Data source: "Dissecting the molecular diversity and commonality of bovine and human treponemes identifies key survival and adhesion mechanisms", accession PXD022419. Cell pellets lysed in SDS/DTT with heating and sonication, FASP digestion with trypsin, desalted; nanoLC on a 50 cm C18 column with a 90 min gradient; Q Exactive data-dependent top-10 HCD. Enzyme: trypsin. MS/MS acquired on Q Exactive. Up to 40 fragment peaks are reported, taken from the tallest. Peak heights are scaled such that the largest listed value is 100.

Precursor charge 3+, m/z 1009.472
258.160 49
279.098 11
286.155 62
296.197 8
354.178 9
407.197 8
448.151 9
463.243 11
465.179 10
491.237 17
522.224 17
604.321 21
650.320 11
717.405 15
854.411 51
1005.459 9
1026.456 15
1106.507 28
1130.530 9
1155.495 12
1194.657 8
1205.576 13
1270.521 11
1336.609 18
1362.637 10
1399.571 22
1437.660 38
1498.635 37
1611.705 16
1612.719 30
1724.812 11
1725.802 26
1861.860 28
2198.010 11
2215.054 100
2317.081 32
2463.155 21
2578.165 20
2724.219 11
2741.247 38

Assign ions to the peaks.
258.160 = a2 | 279.098 = int. YD | 286.155 = b2 | 354.178 = int. PANA | 407.197 = y3 | 465.179 = int. WYD | 491.237 = int. PANAH | 522.224 = y4 | 604.321 = int. PANAHL | 650.320 = y5 | 854.411 = y7 | 1026.456 = y9 | 1106.507 = b20-H2O++ | 1155.495 = y10 | 1270.521 = y11 | 1399.571 = y12 | 1498.635 = y13 | 1611.705 = y14 | 1612.719 = y14 M+1 | 1724.812 = y15 | 1861.860 = y16 | 2198.010 = y20-NH3 | 2215.054 = y20 | 2463.155 = y22 | 2578.165 = y23 | 2724.219 = y24-NH3 | 2741.247 = y24

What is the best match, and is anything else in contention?
VWYDFTPANAHLIVEDEGDGFKDMEK [0.99]